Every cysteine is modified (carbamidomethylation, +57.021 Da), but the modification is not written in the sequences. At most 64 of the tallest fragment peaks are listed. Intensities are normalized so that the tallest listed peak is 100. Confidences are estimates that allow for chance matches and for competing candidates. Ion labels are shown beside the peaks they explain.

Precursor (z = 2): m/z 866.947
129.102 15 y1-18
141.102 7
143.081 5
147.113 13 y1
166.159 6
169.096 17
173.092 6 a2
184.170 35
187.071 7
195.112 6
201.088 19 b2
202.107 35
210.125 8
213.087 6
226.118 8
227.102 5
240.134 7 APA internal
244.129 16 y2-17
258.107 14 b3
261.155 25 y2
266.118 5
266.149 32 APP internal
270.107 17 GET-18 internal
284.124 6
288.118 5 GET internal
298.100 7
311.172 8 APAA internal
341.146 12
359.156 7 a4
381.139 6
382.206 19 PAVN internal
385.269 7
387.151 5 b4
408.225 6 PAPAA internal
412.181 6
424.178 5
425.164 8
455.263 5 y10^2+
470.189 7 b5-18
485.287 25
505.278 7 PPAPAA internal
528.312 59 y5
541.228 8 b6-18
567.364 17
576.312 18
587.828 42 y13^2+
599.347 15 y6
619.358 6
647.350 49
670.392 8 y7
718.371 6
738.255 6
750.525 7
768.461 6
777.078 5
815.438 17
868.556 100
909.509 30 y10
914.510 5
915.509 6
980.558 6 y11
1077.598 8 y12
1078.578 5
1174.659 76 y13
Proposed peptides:
1. AEGETAPPAPAAAAPAVNK (near certain)
Modified residues: none | Elemental formula: C75H121N21O26 | Calculated monoisotopic mass: 1731.8792 Da | Share of listed intensity explained: 50% | Cleavages seen: 12 of 18 | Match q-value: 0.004 | Taxon: Phaeodactylum tricornutum | Neutral mass: 1731.879 Da | Peptide ends: one end was not made by the enzyme | Order taken from the database: A1-E2, T5-A6, P10-A12, P15-V17

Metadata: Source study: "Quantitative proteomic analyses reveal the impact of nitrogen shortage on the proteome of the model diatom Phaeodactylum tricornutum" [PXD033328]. Species of origin: Phaeodactylum tricornutum. Sample conditions: strain: Pt1 CCMP2561; material: cells; time: 7 days. Cleaved with trypsin. Measured on Q Exactive HF (HCD).